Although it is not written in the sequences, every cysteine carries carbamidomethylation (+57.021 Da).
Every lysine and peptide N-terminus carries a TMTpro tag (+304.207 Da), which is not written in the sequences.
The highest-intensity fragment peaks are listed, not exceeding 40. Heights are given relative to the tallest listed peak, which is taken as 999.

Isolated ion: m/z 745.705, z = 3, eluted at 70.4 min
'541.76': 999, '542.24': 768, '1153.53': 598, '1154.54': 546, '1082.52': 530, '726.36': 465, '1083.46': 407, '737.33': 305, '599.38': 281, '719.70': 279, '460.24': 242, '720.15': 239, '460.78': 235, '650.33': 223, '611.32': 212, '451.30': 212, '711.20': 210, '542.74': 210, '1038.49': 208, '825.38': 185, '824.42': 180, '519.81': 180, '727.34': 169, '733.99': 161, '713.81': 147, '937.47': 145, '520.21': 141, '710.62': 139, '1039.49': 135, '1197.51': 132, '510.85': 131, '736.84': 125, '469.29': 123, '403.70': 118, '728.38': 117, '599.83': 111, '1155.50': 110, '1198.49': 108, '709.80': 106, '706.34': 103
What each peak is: 451.30 y1 | 611.32 y2 | 726.36 y3 | 825.38 y4 | 1082.52 y6 | 541.76 y6(2+) | 1197.51 y7 | 599.38 y7(2+) | 737.33 b6 | 824.42 b7 | 469.29 b8(2+) | 1038.49 b9 | 519.81 b9(2+) | 1153.53 b10 | 460.24 b8-18(2+) | 510.85 b9-18(2+) | 937.47 b8 or y15(2+) | 727.34 y3 M+1 | 1039.49 b9 M+1 | 1083.46 y6 M+1 | 1154.54 b10 M+1 | 1198.49 y7 M+1
Proposed peptides:
  GGGGGFSLTDPCVDCK 99%
Elemental formula: C82[13C]14H153N21[15N]4O31S2
Theoretical neutral mass: 2234.0957 Da
Intensity explained: 65%
Bonds covered: 9 of 15
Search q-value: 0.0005
Protein: Chaperone protein DnaJ (dnaJ, A0A291QCA4)
Protein's organism: Streptomyces formicae
Order taken from the database: G1-F6, P11-C12

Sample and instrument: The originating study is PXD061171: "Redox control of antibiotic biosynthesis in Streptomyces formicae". Organism: Streptomyces formicae. Sample details: material: whole-cell biomass; medium: SFM agar; time: 5 days growth. The sample was digested using trypsin. Run on Orbitrap Eclipse, fragmented with CID. Fragment tolerance: 0.5 m/z.